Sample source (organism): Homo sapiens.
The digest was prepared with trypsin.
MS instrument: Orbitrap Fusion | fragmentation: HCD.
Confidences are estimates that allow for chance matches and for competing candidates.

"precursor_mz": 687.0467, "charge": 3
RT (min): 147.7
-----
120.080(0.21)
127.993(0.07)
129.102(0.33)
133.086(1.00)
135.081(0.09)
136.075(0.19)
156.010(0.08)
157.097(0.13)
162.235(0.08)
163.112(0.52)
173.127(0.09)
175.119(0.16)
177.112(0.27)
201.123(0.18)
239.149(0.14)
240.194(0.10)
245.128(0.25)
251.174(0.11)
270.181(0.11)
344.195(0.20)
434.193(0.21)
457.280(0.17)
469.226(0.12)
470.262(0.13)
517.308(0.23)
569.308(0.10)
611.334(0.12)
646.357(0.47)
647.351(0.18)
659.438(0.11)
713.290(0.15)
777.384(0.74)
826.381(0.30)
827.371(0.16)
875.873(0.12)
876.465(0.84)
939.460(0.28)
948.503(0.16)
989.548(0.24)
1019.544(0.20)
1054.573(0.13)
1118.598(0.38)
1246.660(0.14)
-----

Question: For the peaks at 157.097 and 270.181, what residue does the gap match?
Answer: The gap equals 113.084 and corresponds to leucine or isoleucine (L/I), which has a residue mass of 113.084.

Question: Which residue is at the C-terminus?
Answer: Residue: arginine (R).

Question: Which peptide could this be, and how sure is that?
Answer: GVLSPFVLQEIVMETLQR
Match confidence: 99%
Close rivals: n/a

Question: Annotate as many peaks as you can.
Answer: y1 175.119; y4 517.308; y5 646.357; y6 777.384; y7 876.465; y8 989.548; y9 1118.598; y10 1246.660; b2 157.097; b3 270.181; a2 129.102; internal PFV 344.195; internal PFVL 457.280; internal VLQE 470.262; imm(F) 120.080